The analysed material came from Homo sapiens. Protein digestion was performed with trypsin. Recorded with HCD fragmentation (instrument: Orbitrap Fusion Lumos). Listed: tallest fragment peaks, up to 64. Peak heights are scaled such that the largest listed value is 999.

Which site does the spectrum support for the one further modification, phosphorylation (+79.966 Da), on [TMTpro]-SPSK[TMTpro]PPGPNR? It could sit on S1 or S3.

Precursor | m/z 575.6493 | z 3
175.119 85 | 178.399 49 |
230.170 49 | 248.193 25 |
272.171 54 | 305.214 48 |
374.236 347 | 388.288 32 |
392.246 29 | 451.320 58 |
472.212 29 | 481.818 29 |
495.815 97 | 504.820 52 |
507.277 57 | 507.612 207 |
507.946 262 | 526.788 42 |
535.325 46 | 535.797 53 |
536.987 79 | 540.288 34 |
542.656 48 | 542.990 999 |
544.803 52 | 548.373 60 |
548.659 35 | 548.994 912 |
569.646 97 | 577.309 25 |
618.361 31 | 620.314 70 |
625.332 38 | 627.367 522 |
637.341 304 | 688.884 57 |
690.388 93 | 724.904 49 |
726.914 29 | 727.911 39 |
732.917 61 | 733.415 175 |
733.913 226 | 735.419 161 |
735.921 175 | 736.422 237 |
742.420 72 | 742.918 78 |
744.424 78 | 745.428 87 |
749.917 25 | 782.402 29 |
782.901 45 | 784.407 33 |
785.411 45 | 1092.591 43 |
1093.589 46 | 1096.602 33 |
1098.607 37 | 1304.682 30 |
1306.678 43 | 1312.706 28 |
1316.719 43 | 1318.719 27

S1 is the modified position, so the peptide reads [TMTpro]-S[Phospho]PSK[TMTpro]PPGPNR. What is seen for b1 at 472.212 and y9++ at 627.367 fits S1 and does not fit S3.

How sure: 95%
Peak identities: 175.12 -> y1, 305.21 -> intact tag, 472.21 -> b1, 495.82 -> b4-H3PO4++, 535.33 -> y7++, 535.80 -> b4-H2O++, 540.29 -> y5, 542.99 -> precursor-H3PO4+++, 544.80 -> b4++, 569.65 -> precursor-H2O+++, 618.36 -> y9-H2O++, 620.31 -> y6-NH3, 627.37 -> y9++, 637.34 -> y6